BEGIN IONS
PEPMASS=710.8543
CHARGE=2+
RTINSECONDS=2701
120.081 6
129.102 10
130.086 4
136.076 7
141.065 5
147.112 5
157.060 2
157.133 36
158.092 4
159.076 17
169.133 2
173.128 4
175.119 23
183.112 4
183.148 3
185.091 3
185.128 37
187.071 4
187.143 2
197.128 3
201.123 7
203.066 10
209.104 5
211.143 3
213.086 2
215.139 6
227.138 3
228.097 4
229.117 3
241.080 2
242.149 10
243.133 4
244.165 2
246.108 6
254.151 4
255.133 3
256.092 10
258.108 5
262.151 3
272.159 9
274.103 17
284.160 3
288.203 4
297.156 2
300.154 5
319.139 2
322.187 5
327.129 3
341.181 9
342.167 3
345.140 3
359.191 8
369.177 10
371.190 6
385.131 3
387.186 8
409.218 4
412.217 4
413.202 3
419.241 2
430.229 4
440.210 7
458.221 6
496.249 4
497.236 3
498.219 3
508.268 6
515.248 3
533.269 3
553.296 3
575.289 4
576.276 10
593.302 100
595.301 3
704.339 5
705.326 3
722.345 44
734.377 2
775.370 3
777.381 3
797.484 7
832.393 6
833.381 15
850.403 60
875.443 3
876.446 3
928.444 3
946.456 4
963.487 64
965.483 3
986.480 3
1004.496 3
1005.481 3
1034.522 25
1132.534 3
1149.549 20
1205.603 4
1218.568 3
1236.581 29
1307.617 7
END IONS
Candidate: LASN[Deamidated]ALQEPSSFR, probability 0.99
Calculated monoisotopic mass: 1419.6994 Da | Error: -3.8 ppm | Matched intensity: 76% | Cleavages seen: 12 of 12 | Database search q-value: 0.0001 | Protein: 3'-5' RNA helicase YTHDC2 (Ythdc2, B2RR83) | Precursor neutral mass: 1419.694 Da | Order not shown by the fragments: none
Annotation:
120.08  Imm-F
141.07  int. AS-18
157.13  a2
158.09  y1-17
159.08  int. AS
175.12  y1
185.09  int. PS
185.13  b2
187.07  int. N[Deamidated]A
203.07  int. SN[Deamidated]
242.15  int. LQ
244.17  a3
254.15  b3-18
256.09  int. ASN[Deamidated]-18
258.11  int. QE
272.16  b3
274.10  int. ASN[Deamidated]
300.15  int. N[Deamidated]AL
322.19  y2
345.14  int. ASN[Deamidated]A
359.19  a4
369.18  b4-18
371.19  int. LQE
387.19  b4
409.22  y3
430.23  a5
440.21  b5-18
458.22  b5
496.25  y4
553.30  b6-18
576.28  y5-17
593.30  y5
704.34  y6-18
722.35  y6
832.39  y7-18
833.38  y7-17
850.40  y7
946.46  y8-17
963.49  y8
1034.52  y9
1149.55  y10
1218.57  y11-18
1236.58  y11
1307.62  y12

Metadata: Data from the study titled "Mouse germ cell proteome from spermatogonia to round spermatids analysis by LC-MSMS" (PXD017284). The sample was sourced from Mus musculus. Experimental condition: material: male germ cells; time: round spermatids; fraction: fraction 1. Cleavage enzyme: trypsin. Fragmentation was carried out by HCD, with Q Exactive HF as the instrument.